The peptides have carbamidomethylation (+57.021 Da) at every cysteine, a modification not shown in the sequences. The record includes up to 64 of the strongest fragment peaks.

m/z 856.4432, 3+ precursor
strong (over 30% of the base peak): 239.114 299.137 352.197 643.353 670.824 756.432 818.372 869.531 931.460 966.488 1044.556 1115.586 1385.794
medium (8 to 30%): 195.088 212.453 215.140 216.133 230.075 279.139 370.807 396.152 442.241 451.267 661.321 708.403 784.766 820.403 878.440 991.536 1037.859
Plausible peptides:
  THIVSVAEETSNALALINDFASKH: probable
Mods: none | Error: +2.0 ppm | Matched intensity: 55% | Observed mass: 2566.308 Da
Fragment assignments: [(442.241, "y(4)"), (818.372, "y(7) +NDF"), (931.460, "y(8) +I"), (1044.556, "y(9) +L"), (1115.586, "y(10) +A"), (239.114, "b(2) +TH"), (352.197, "b(3) +I"), (451.267, "b(4) +V"), (708.403, "b(7) +SVA"), (966.488, "b(9) +EE"), (661.321, "b(13)-H2O++"), (216.133, "internal-SK"), (230.075, "internal-ND")]

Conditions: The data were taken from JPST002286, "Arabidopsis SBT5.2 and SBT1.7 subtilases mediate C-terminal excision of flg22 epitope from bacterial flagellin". Sample conditions: organism: Arabidopsis thaliana; strain: Columbia; material: native 2D gel piece of submerged culture medium; genotype: wild type; medium: B5 liquid medium with 1% sucrose; extract: in-gel Lys-C/trypsin digest. Proteolysis was carried out with trypsin. Which instrument and fragmentation? Q Exactive and HCD.